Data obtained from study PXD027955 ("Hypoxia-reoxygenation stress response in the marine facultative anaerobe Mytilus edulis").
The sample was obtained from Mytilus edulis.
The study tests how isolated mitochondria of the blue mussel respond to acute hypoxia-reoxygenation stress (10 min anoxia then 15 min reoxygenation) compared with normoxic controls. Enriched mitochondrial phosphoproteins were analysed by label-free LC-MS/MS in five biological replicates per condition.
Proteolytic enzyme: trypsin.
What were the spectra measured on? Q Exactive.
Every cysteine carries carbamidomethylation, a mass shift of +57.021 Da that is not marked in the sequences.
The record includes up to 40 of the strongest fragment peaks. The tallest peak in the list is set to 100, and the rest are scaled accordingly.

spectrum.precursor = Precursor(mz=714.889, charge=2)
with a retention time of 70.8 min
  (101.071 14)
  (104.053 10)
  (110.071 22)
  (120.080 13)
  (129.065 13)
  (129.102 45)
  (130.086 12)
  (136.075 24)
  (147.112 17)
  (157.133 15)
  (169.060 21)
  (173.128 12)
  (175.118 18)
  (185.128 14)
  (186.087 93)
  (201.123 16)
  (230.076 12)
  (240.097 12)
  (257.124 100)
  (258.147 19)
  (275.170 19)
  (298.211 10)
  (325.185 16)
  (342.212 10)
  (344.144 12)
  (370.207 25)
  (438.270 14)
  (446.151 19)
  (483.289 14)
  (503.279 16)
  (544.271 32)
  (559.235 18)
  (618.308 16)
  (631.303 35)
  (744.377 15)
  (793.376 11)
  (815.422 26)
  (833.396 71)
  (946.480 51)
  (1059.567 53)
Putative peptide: GQAILISQDDIQK
Confidence: confident
Next best: none close
Molecular formula: C61H105N17O22 | Calculated monoisotopic mass: 1427.7620 Da | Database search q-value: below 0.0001
Explained peaks: 101.071 imm Q; 129.102 y1-H2O; 130.086 y1-NH3; 147.112 y1; 157.133 internal-AI-CO; 169.060 b2-NH3; 173.128 internal-IS-CO; 185.128 internal-AI; 186.087 b2; 201.123 internal-IS; 240.097 b3-NH3; 257.124 b3; 258.147 y2-NH3; 275.170 y2; 298.211 internal-AIL; 342.212 a4; 344.144 internal-DDI; 370.207 b4; 446.151 internal-SQDD; 483.289 b5; 503.279 y4; 618.308 y5; 833.396 y7; 946.480 y8; 1059.567 y9